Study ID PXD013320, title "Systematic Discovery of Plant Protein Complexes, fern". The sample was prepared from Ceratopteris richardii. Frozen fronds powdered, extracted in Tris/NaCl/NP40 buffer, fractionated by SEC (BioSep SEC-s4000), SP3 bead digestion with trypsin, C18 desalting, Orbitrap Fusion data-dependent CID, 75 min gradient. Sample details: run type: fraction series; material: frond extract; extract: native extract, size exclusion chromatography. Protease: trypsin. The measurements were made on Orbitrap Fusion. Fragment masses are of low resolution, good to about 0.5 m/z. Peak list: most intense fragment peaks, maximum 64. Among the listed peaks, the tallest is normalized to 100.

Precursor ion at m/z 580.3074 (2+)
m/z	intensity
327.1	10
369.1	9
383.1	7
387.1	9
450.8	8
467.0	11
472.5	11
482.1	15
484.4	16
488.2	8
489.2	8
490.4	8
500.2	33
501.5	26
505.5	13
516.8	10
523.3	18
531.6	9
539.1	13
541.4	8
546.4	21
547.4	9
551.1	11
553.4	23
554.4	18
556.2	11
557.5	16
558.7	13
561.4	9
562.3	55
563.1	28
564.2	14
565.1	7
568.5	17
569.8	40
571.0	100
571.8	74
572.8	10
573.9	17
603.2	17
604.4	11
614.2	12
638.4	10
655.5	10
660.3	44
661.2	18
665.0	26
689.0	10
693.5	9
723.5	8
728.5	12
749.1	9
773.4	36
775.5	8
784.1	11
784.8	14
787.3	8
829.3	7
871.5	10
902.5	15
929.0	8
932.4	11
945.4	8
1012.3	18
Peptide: SAVELGGGSLNR (very high)
Calculated monoisotopic mass: 1158.5993 Da | Precursor error: +0.8 ppm | Backbone bonds with an ion: 7 of 11 | Stretches of unproven order: S1-V3, S9-L10, N11-R12
Assignments: 369.1 -> b4-H2O | 387.1 -> b4 | 489.2 -> y4 | 500.2 -> b5 | 546.4 -> y5 | 547.4 -> y5 iso1 | 571.0 -> precursor-H2O 2+ | 603.2 -> y6 | 614.2 -> b7 | 660.3 -> y7 | 661.2 -> y7 iso1 | 773.4 -> y8 | 871.5 -> b10 | 902.5 -> y9